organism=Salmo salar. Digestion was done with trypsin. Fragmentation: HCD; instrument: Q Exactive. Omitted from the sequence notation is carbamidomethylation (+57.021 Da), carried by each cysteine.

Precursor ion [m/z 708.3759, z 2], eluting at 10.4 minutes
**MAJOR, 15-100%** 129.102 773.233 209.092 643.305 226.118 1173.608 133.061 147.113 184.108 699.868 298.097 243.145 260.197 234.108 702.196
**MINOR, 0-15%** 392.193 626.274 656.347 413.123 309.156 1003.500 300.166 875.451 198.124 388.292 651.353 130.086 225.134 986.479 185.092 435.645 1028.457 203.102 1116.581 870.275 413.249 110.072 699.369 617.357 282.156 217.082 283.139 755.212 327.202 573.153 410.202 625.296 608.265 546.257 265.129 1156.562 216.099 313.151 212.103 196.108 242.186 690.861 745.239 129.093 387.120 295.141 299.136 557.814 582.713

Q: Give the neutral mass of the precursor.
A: (m/z − 1.00728) × 2 = 1414.737 Da.

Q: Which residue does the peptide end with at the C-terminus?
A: That is lysine (K).

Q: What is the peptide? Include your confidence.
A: NKGLQEENDKLK (0.99)

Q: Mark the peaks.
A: 147.11 is y1, 260.20 is y2, 388.29 is y3, 617.36 is y5, 875.45 is y7, 1003.50 is y8, 1116.58 is y9, 1173.61 is y10, 651.35 is y11^2, 243.15 is b2, 300.17 is b3, 413.25 is b4, 1028.46 is b9, 1156.56 is b10, 129.10 is y1-H2O, 130.09 is y1-NH3, 242.19 is y2-H2O, 986.48 is y8-NH3, 225.13 is b2-H2O, 226.12 is b2-NH3, 282.16 is b3-H2O, 283.14 is b3-NH3, 699.37 is prec-H2O^2, 699.87 is prec-NH3^2
Probably mixed in: CHDCEAPPNTTN (2+, m/z 708.27): 133.06 is y1, 234.11 is y2, 298.10 is b2, 413.12 is b3, 573.15 is b4, 643.31 is y6, 702.20 is b5, 773.23 is b6